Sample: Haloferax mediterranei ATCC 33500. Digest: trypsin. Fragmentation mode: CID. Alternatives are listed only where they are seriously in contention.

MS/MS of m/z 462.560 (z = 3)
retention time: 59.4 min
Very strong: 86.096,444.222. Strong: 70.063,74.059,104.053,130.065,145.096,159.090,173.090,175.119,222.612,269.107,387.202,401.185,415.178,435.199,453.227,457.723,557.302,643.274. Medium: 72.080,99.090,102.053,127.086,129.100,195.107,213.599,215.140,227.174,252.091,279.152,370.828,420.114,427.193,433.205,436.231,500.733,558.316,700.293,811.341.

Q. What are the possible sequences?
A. TAMHMAWLGPDR
Certainty: probable, 90%

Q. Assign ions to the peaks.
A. 444.222: y4, 86.096: immonium L/I, 175.119: y1, 159.090: immonium W, 74.059: a1, 387.202: y3, 222.612: y4^2, 70.063: immonium P, 104.053: immonium M, 415.178: b7^2, 145.096: a2, 173.090: b2, 269.107: internal-MH, 557.302: y5, 643.274: b6, 279.152: y5^2, 427.193: y4-NH3, 811.341: b7-H2O

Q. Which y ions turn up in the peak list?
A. y1, y3, y4 and y5.

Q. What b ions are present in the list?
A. b2, b6 and b7.

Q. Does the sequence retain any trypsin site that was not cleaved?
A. Count: 0.

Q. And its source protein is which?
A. Glycine dehydrogenase (gcvP1, I3R783), residues 345 to 356.